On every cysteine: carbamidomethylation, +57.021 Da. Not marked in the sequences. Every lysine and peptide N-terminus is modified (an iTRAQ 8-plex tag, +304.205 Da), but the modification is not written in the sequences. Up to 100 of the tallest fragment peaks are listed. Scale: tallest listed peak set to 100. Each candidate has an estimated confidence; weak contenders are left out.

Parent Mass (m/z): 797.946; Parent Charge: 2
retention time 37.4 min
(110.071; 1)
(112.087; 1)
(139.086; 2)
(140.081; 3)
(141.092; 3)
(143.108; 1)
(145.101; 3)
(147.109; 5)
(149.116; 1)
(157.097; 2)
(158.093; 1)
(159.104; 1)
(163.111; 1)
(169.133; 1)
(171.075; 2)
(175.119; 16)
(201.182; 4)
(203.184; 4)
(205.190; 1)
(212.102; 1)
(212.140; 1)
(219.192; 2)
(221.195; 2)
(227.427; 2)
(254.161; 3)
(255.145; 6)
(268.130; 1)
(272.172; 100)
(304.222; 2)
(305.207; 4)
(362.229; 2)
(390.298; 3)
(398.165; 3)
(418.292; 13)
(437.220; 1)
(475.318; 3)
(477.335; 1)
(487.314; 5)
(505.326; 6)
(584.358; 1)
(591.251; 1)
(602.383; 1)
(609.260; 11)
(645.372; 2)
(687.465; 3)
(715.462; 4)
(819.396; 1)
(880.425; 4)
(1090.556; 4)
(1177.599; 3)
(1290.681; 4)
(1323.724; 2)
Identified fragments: 112.09 -> imm(R-NH3), 158.09 -> y1-NH3, 175.12 -> y1, 212.10 -> int(PGG), 254.16 -> y2-H2O, 255.15 -> y2-NH3, 272.17 -> y2, 390.30 -> a1, 398.17 -> int(PGAGD), 418.29 -> b1, 477.34 -> a2, 487.31 -> b2-H2O, 505.33 -> b2, 602.38 -> b3, 687.47 -> a4, 715.46 -> b4, 880.43 -> y10, 1090.56 -> y12, 1177.60 -> y13, 1323.72 -> b12
Proposed peptide: LSPLPGGPGAGDPR
Probability correct: 90%
Modified residues: only the fixed ones
Formula: C63[13C]7H115N20[15N]O21
Bonds covered: 6 of 13
Organism: Capra hircus
Precursor neutral mass: 1593.877 Da

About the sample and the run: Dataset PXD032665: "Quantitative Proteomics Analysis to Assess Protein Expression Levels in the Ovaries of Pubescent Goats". Biological source: Capra hircus. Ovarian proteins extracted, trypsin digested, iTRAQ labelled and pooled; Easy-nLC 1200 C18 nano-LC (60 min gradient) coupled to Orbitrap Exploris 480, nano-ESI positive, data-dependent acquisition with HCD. Sample details: strain: Anhui white goat; material: ovary; itraq mix: prepubertal and pubertal ovaries. The protease used was trypsin.